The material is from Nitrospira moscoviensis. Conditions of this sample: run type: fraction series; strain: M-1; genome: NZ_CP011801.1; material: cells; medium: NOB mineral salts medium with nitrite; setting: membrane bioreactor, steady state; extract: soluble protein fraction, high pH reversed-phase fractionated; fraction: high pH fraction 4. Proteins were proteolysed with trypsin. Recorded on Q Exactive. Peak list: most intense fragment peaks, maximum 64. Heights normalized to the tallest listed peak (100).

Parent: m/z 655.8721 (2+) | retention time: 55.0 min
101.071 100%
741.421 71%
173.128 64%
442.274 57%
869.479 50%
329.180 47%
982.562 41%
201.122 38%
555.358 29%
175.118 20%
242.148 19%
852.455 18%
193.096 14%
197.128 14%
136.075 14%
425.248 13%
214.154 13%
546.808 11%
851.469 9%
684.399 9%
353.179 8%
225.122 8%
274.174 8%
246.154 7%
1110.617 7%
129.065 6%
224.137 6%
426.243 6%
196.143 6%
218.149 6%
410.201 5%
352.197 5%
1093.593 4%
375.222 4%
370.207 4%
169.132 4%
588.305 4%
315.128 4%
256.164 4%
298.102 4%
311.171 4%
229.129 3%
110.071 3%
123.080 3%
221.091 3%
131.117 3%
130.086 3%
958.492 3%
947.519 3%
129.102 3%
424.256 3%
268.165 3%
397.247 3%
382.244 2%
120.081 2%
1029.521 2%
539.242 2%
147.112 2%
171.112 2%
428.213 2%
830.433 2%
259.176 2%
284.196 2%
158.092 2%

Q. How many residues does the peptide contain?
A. 12 residues long.

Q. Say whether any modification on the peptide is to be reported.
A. The answer is no.

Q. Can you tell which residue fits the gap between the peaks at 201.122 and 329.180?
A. Subtraction gives 128.058, which matches the residue mass of glutamine (Q) (128.059).

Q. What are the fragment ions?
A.
101.071: immonium Q
741.421: y7
173.128: a2
442.274: y4
329.180: b3
982.562: y9
201.122: b2
555.358: y5
175.118: y1
242.148: LQ internal
197.128: PV internal
425.248: y4-NH3
214.154: LQ-CO internal
546.808: y10-H2O^2
684.399: y6
246.154: y2
1110.617: y10
1093.593: y10-NH3
370.207: QLQ internal
169.132: PV-CO internal
315.128: QGE internal
311.171: b3-H2O
229.129: y2-NH3
424.256: b4-H2O
268.165: PVA internal
171.112: VA internal
428.213: LQGE internal
158.092: y1-NH3

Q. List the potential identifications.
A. SLQLQGEIPVAR
Confidence in the match: near certain, 99%